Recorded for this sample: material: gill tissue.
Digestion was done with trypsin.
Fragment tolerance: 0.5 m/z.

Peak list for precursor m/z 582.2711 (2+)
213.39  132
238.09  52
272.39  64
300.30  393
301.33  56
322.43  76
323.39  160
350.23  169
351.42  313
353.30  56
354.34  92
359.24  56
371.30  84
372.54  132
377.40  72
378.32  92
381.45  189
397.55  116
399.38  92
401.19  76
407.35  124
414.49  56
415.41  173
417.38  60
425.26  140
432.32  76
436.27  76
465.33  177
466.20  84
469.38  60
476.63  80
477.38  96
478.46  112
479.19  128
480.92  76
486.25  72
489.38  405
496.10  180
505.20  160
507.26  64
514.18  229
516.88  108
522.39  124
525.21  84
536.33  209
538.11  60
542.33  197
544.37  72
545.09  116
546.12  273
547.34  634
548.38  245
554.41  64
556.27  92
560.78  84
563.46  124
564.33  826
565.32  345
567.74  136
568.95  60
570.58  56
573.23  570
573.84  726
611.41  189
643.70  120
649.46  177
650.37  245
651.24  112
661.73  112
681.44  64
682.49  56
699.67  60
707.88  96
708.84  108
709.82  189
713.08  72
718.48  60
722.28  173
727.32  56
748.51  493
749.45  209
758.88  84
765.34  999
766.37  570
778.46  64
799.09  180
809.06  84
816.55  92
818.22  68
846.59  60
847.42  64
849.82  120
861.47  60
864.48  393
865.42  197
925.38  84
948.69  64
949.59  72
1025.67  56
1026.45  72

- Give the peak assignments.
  {"y(3)": 351.42, "y(4)": 465.33, "y(5)": 536.33, "y(6)": 650.37, "y(7)": 765.34, "y(8)": 864.48, "y(9)^2": 489.38, "b(3)": 300.30, "b(4)": 399.38, "y(8)-17": 847.42, "b(7)-18": 681.44, "a(4)": 371.30, "precursor-18^2": 573.23, "y(6) isotope": 651.24, "y(7) isotope": 766.37, "y(8) isotope": 865.42}

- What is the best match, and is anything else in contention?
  {"ADLVDNANM(ox)GK": "confident, 99%"}

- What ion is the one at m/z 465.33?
  m/z 465.33 corresponds to y(4), i.e. the last 4 residues (NMGK), charge 1+.

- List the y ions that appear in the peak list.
  y3, y4, y5, y6, y7, y8 and y9.